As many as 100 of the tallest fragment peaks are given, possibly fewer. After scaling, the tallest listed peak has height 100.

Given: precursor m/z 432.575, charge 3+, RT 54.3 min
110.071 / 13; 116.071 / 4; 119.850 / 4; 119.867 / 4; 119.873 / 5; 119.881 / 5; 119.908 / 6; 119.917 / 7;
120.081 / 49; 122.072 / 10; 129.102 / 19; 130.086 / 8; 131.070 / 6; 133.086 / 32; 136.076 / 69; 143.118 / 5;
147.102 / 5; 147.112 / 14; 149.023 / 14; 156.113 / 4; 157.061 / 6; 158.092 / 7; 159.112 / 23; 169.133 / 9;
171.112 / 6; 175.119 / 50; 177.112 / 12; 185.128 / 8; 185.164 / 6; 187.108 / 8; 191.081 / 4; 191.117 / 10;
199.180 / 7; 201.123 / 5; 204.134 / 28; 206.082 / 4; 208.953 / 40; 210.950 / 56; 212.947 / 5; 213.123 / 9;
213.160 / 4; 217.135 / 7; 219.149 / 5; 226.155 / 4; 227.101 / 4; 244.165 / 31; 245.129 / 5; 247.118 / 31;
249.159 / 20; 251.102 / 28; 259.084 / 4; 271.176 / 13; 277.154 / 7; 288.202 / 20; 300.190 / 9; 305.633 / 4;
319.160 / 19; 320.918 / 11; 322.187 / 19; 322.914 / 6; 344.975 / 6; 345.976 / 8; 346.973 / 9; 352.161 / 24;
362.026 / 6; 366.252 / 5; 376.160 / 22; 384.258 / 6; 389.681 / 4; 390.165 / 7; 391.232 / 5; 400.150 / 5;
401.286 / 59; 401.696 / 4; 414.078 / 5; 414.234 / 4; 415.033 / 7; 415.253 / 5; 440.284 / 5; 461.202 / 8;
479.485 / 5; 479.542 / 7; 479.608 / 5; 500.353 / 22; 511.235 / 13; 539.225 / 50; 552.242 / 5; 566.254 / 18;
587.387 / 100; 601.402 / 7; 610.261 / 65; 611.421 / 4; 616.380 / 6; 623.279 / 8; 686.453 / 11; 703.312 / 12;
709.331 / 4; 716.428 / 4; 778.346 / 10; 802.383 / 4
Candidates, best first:
1. [-17.0265]-QQNNAAVKIQAK 65%
Fragment assignments:
129.102,y1-H2O
130.086,y1-NH3
147.112,y1
201.123,y2-NH3
539.225,b5
587.387,y5
610.261,b6
686.453,y6
709.331,b7

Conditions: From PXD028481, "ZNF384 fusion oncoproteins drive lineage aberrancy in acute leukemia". The sample derives from Homo sapiens. The sample: extract: RIME chromatin immunoprecipitation. Digestion of the proteins employed trypsin. MS/MS on Q Exactive, fragmentation by HCD.